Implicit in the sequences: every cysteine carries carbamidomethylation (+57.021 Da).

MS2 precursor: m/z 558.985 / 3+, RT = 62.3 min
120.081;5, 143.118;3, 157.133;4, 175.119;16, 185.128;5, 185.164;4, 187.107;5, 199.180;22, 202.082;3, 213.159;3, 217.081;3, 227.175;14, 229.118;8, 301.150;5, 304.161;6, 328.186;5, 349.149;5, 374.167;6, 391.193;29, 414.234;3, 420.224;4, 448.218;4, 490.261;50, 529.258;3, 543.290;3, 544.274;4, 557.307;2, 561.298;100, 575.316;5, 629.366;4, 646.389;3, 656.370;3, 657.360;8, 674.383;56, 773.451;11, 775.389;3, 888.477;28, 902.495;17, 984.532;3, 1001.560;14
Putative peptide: ILFSNVLDVLAVSER 99%
Modifications: none; Elemental formula: C76H127N19O23; Calculated monoisotopic mass: 1673.9352 Da; Source protein: Ephexin-1 (NGEF, Q8N5V2); Location: 316-330; Taxon: Homo sapiens; Measured neutral mass: 1673.933 Da
Peaks accounted for:
y(1): 175.12
y(2): 304.16
y(3): 391.19
y(4): 490.26
y(5): 561.30
y(7): 773.45
y(8): 888.48
b(2): 227.18
b(5): 575.32
b(6): 674.38
b(8): 902.50
b(9): 1001.56
y(3)-NH3: 374.17
y(5)-H2O: 543.29
y(5)-NH3: 544.27
b(5)-H2O: 557.31
b(6)-H2O: 656.37
b(6)-NH3: 657.36
b(9)-NH3: 984.53
a(2): 199.18
a(6): 646.39
int. LA-CO: 157.13
int. LA: 185.13
int. VL-CO: 185.16
int. VS: 187.11
int. SN: 202.08
int. VL: 213.16
int. SE: 217.08
int. LD: 229.12
int. SNV: 301.15
int. VLD: 328.19
int. FSN: 349.15
int. SNVL: 414.23
int. FSNV: 448.22
Imm-F: 120.08

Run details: Biological source: Homo sapiens. Fragmentation was done with HCD.